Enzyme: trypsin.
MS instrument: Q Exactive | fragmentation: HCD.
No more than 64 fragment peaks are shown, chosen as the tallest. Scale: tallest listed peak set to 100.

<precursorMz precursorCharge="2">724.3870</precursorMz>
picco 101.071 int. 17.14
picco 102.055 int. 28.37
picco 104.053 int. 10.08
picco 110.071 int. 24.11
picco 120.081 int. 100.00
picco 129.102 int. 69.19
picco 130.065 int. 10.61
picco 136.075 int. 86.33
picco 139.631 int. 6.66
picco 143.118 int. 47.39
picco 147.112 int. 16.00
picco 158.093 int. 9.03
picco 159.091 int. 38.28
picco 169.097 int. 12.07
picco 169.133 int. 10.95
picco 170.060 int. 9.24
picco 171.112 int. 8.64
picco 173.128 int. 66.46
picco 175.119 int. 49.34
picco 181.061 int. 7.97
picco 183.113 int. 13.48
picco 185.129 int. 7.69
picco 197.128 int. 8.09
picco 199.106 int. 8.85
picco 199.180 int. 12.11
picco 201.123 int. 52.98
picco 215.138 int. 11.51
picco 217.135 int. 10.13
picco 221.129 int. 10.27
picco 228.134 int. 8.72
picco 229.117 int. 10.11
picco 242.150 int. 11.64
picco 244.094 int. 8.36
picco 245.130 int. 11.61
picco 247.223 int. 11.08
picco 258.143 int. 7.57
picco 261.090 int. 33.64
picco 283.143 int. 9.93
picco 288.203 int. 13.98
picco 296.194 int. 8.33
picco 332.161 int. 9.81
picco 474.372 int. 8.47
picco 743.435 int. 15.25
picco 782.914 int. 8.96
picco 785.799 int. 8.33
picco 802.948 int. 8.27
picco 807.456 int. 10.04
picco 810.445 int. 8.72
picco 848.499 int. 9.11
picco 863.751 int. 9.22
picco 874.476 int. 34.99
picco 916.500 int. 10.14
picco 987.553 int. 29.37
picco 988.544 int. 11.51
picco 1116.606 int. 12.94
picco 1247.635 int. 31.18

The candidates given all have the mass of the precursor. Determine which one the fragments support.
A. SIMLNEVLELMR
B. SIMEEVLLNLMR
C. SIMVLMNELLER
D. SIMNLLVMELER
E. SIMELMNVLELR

E

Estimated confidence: 99%
Peak identities: {"175.119": "y1", "288.203": "y2", "743.435": "y6", "874.476": "y7", "987.553": "y8", "1116.606": "y9", "1247.635": "y10", "201.123": "b2", "332.161": "b3", "158.093": "y1-NH3", "183.113": "b2-H2O", "173.128": "a2", "102.055": "E immonium", "104.053": "M immonium"}